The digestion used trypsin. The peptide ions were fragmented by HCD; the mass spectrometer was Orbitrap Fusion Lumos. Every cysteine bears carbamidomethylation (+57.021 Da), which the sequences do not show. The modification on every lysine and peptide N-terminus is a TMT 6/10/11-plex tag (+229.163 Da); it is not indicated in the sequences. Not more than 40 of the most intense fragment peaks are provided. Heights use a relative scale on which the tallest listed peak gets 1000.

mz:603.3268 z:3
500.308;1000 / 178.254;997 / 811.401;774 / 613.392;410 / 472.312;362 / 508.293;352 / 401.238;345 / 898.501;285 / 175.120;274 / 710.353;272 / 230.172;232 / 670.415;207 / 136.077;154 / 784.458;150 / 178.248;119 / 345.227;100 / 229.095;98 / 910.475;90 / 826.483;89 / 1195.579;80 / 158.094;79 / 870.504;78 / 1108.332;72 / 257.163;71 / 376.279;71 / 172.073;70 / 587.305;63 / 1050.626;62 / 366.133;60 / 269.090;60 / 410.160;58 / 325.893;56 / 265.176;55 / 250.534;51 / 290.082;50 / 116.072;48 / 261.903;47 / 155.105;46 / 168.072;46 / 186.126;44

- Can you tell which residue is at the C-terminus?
  Arginine (R).

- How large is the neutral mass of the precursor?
  The calculation (m/z − 1.00728) × 3 returns 1806.959 Da.

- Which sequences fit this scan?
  {"GNVIGNNVTSDYAVR": "near certain, 99%"}

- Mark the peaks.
  b3 at 500.308; y7 at 811.401; b4 at 613.392; a3 at 472.312; y4 at 508.293; b2 at 401.238; b7 at 898.501; y1 at 175.120; y6 at 710.353; cleaved tag at 230.172; b5 at 670.415; imm Y at 136.077; b6 at 784.458; y3 at 345.227; int NN at 229.095; y8 at 910.475; y11 at 1195.579; y1-NH3 at 158.094; a7 at 870.504; y2-NH3 at 257.163; int GN at 172.073; int SDY at 366.133

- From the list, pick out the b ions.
  b2, b3, b4, b5, b6 and b7.

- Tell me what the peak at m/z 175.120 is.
  Identity of m/z 175.120: y1 - the last residue (R), charge 1+.

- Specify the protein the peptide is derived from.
  Extracellular solute-binding protein family 5 (Dhaf_1271, B8G1B3), residues 281 to 295.